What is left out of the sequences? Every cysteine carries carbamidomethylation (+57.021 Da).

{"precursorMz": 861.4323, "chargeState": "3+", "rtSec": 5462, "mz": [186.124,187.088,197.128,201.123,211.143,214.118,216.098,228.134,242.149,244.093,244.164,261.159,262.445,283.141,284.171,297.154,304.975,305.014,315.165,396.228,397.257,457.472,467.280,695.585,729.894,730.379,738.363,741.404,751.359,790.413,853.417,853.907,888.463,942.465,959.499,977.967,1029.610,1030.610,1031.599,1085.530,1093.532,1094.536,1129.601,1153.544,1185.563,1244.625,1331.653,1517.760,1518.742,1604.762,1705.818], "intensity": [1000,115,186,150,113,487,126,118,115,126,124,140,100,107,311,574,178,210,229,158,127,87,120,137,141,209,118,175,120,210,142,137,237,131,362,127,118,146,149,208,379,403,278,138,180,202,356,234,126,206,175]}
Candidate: NVTVTNFTTSWSDGLAFCAIIHK, 99%
Calculated mass: 2581.2635 Da; Precursor mass error: +4.5 ppm; Bond coverage: 13 of 22; Order taken from the database: N1-V2, V4-T8, G14-L15, C18-I20, H22-K23
Fragment assignments: 186.124 a2 | 201.123 internal VT | 214.118 b2 | 216.098 internal TN | 242.149 internal GLA | 284.171 y2 | 297.154 b3-18 | 315.165 b3 | 396.228 b4-18 | 397.257 y3 | 741.404 y6 | 853.417 y15^2 | 888.463 y7 | 942.465 y8-17 | 959.499 y8 | 1129.601 y10 | 1244.625 y11 | 1331.653 y12 | 1517.760 y13 | 1604.762 y14 | 1705.818 y15

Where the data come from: The protease here was trypsin. MS2 spectra: HCD, acquired on Q Exactive HF-X.